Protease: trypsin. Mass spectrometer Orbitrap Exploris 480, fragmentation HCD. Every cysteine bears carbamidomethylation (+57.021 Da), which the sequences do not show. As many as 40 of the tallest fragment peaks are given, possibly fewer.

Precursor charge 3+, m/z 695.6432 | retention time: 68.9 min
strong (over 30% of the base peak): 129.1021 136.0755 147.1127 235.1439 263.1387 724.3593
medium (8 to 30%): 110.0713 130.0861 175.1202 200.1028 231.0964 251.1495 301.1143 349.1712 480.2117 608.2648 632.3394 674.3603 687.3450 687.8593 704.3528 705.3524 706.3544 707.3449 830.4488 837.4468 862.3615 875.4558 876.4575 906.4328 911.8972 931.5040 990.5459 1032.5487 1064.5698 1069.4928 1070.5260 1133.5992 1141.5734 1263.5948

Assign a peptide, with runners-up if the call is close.
VYVADNCGHYAQVQMSDK (99%)

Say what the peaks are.
Imm-H 110.07
y1-H2O 129.10
y1-NH3 130.09
Imm-Y 136.08
y1 147.11
int. AQ 200.10
a2 235.14
b2 263.14
int. ADN 301.11
y3 349.17
y4 480.21
y5 608.26
y6 707.34
y15 2+ 862.36
y8 906.43
y16 2+ 911.90
y9 1069.49

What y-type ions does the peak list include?
y1, y3, y4, y5, y6, y8, y9, y15 and y16.

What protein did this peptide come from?
rRNA methyltransferase 3, mitochondrial (Mrm3, Q5ND52), residues 284 to 301.